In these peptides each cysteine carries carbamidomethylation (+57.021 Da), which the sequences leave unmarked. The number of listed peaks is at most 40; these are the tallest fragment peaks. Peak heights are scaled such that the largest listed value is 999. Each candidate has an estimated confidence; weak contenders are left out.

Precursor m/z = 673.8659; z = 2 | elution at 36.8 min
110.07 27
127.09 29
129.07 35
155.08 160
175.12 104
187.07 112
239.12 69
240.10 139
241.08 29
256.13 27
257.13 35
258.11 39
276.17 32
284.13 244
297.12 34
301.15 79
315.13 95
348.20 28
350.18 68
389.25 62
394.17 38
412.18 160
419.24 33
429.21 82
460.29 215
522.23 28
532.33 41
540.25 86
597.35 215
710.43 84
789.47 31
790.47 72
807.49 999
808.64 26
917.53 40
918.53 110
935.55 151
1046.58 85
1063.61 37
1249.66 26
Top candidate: PGEQQPLHALTR [very high]
Elemental formula: C58H95N19O18
Theoretical neutral mass: 1345.7102 Da
Error: +5.2 ppm
Explained intensity: 90%
Cleavages seen: 11 of 11
Protein's organism: Homo sapiens
Observed mass: 1345.717 Da
Fragment matches:
| m/z | ion |
|---|---|
| 807.49 | y7 |
| 284.13 | b3 |
| 460.29 | y4 |
| 597.35 | y5 |
| 155.08 | b2 |
| 412.18 | b4 |
| 935.55 | y8 |
| 240.10 | int(EQ-H2O) |
| 187.07 | int(GE) |
| 918.53 | y8-NH3 |
| 175.12 | y1 |
| 315.13 | int(GEQ) |
| 540.25 | b5 |
| 1046.58 | y9-NH3 |
| 710.43 | y6 |
| 790.47 | y7-NH3 |
| 389.25 | y3 |
| 532.33 | int(PLHAL) |
| 917.53 | y8-H2O |
| 258.11 | int(EQ) |
| 394.17 | b4-H2O |
| 1063.61 | y9 |
| 257.13 | int(QQ) |
| 297.12 | int(GEQ-H2O) |
| 419.24 | int(PLHA) |
| 276.17 | y2 |
| 789.47 | y7-H2O |
| 127.09 | a2 |
| 522.23 | b5-H2O |
| 348.20 | int(PLH) |
| 256.13 | a3 |
| 110.07 | H immonium |
| 1249.66 | y11 |

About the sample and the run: The biological material was derived from Homo sapiens. Precursor fragmentation: HCD.